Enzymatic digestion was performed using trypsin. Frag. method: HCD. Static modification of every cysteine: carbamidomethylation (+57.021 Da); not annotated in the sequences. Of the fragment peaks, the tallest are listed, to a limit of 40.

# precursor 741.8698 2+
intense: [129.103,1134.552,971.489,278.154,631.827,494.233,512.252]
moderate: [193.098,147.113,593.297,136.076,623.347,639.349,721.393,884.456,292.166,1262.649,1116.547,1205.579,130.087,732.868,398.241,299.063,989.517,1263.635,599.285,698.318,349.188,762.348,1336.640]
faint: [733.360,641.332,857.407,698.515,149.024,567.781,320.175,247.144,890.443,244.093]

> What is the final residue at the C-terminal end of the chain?
That is lysine (K).

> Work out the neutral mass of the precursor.
(m/z − 1.00728) × 2 = 1481.725 Da.

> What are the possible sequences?
  GYKYSYKVSEMK (prob. 0.99)

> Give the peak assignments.
y1: 147.113
y2: 278.154
y4: 494.233
y5: 593.297
y6: 721.393
y7: 884.456
y8: 971.489
y9: 1134.552
y9 2+: 567.781
y10: 1262.649
y10 2+: 631.827
b3: 349.188
b4: 512.252
b5: 599.285
b6: 762.348
b7: 890.443
b8: 989.517
b10: 1205.579
y1-H2O: 129.103
y1-NH3: 130.087
y9-H2O: 1116.547
a2: 193.098
prec-H2O 2+: 732.868
prec-NH3 2+: 733.360
internal-YK: 292.166
imm. Y: 136.076